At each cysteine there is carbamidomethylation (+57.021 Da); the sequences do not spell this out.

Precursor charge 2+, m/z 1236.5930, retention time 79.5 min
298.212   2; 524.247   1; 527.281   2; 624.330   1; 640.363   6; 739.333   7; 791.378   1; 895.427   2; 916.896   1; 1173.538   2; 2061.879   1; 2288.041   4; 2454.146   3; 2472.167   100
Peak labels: [(2472.167, "parent"), (739.333, "y7"), (640.363, "b6"), (2288.041, "y21"), (895.427, "y9"), (298.212, "b3"), (2061.879, "y19"), (524.247, "y4"), (916.896, "y17^2")]
Call: IALINDPTTSCLYDGVGGTFSDR (confidence 0.90)
Chemical formula: C106H166N28O38S
Calculated mass: 2471.1639 Da
Precursor mass error: +3.1 ppm
Intensity explained: 93%
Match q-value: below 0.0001
Measured neutral mass: 2471.171 Da
Order taken from the database: I1-A2, N5-D6, P7-D14, G15-V16, G17-T19, F20-R23

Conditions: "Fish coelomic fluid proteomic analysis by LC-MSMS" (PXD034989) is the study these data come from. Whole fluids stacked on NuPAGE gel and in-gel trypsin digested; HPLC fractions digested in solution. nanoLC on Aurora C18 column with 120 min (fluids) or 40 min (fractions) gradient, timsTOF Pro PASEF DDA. Proteins were proteolysed with trypsin. Data were collected on timsTOF Pro.